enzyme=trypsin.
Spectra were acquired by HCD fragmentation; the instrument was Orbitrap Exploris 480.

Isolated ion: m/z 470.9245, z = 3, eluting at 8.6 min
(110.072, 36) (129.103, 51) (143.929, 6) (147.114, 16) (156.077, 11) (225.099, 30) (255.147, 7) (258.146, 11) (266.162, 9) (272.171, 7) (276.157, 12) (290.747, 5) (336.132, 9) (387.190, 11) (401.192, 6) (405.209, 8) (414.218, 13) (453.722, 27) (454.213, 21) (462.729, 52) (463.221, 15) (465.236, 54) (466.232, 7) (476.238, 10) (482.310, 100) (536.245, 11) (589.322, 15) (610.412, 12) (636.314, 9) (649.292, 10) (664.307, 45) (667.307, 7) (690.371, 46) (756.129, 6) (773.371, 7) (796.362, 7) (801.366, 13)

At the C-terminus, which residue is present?
R, arginine.

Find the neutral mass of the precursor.
In daltons, 1409.752, from (m/z − 1.00728) × 3.

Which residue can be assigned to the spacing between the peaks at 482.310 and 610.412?
For a gap of 128.102, the match is lysine (K), with residue mass 128.095.

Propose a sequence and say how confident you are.
- RESYQHKPIPR (90%)

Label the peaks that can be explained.
272.171 (y2), 482.310 (y4), 610.412 (y5), 536.245 (b4), 664.307 (b5), 801.366 (b6), 401.192 (b6^2+), 465.236 (b7^2+), 255.147 (y2-NH3), 636.314 (a5), 773.371 (a6), 266.162 (int HK), 110.072 (imm(H))

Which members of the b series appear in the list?
b4, b5, b6 and b7.

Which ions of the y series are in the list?
y2, y4 and y5.